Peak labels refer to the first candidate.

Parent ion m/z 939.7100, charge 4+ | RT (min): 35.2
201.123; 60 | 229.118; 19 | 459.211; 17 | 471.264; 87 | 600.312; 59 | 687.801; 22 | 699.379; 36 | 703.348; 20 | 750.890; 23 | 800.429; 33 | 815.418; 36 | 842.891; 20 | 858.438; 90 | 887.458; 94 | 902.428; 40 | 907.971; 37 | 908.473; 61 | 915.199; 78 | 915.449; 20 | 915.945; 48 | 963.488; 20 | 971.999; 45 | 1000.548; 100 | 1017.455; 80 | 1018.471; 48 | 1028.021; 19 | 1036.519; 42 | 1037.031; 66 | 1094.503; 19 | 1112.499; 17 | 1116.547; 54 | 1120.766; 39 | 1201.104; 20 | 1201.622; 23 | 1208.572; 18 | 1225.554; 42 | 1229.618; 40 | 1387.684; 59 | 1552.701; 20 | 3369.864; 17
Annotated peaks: 703.348 is y5, 1017.455 is y8, 1116.547 is y9, 1229.618 is y10, 1387.684 is y12, 750.890 is y13^2+, 858.438 is y15^2+, 907.971 is y16^2+, 971.999 is y17^2+, 1036.519 is y18^2+, 1201.104 is y21^2+, 229.118 is b2, 1112.499 is b10, 963.488 is y17-NH3^2+, 1028.021 is y18-NH3^2+, 1094.503 is b10-H2O, 1208.572 is b11-NH3, 1552.701 is b14-H2O, 201.123 is a2, 908.473 is y16^2+ iso1
Possible peptides:
#1 EVAETSMHNLLETDIEQVSQLSALVDAQLDYHR selected as M+1 (confidence 0.90)
Mods: none; Calculated mass: 3753.8156 Da; Intensity explained: 45%; Protein match: Endophilin-A2 (SH3GL1, Q99961); Taxon: Homo sapiens

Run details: The analysed material came from Homo sapiens. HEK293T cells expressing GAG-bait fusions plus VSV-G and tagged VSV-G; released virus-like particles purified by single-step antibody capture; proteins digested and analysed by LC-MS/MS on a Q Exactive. Recorded for this sample: strain: HEK293T; material: virus-like particles; genotype: GAG-NEMO (IKBKG) bait. enzyme=trypsin. Dissociation method: HCD.